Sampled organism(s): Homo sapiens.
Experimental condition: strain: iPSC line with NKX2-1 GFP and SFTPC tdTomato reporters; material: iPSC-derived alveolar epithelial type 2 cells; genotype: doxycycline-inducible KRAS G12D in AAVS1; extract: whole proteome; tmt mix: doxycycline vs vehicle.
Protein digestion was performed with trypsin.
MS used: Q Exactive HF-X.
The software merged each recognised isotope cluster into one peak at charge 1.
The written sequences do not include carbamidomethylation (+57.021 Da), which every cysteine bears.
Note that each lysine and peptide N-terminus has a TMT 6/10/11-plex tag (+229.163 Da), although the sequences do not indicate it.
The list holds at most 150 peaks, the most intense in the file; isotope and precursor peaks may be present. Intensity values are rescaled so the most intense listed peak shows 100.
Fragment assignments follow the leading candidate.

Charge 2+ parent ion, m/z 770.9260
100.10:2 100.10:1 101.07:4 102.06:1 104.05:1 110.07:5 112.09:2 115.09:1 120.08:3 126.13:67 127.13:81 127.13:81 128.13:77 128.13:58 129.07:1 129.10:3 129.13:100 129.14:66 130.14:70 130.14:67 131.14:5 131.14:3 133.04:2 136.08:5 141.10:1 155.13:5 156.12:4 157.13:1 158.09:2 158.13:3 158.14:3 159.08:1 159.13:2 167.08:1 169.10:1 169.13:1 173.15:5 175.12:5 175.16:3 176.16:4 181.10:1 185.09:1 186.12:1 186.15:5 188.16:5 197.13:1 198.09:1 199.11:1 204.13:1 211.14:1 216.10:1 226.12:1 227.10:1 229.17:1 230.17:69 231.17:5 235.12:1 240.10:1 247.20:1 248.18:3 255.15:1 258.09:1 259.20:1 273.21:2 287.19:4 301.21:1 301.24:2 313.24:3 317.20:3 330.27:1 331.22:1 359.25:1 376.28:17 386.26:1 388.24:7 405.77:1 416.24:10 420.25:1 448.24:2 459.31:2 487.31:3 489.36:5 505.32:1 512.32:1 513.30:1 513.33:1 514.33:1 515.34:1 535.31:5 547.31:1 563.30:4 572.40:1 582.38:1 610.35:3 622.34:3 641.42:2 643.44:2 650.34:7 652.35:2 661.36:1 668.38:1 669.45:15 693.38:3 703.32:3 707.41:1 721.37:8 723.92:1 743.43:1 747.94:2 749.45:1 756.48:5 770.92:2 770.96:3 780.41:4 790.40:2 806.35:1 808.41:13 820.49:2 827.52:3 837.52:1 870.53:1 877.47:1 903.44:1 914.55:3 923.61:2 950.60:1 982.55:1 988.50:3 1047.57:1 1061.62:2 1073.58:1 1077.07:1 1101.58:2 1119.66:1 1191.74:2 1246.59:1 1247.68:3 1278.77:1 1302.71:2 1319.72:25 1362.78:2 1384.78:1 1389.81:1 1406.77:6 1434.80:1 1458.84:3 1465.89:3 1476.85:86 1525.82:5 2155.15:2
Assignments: 129.13 -> reporter | 127.13 -> reporter | 127.13 -> reporter | 128.13 -> reporter | 130.14 -> reporter | 230.17 -> tag ion | 126.13 -> reporter | 130.14 -> reporter | 129.14 -> reporter | 128.13 -> reporter | 376.28 -> y1 | 669.45 -> y4-64 | 808.41 -> b6 | 416.24 -> b2 | 721.37 -> b5 | 388.24 -> a2 | 650.34 -> b4 | 231.17 -> tag ion isotope | 131.14 -> reporter | 756.48 -> y5-64 | 535.31 -> a3 | 489.36 -> y2 | 780.41 -> a6 | 563.30 -> b3 | 287.19 -> b1 | 693.38 -> a5 | 914.55 -> y7-64 | 120.08 -> imm F | 131.14 -> reporter | 622.34 -> a4 | 827.52 -> y6-64 | 988.50 -> b8-64 | 1061.62 -> y8-64 | 820.49 -> y5 | 1101.58 -> b9-64 | 770.92 -> prec(2+) | 790.40 -> b6-18 | 259.20 -> a1 | 102.06 -> imm E | 572.40 -> y3-64 | 104.05 -> imm M | 359.25 -> y1-17
Candidates, best first:
  GEFSASPM[Oxidation]LK, very high, 99%
Mods: oxidation on M8; Elemental formula: C63[13C]8H115N13[15N]2O20S; Error: +0.1 ppm; Cleavages seen: 8 of 9; Source protein: Serine/arginine repetitive matrix protein 2 (SRRM2, Q9UQ35); Protein's organism: Homo sapiens; Residues whose order the peaks leave open: P7-M8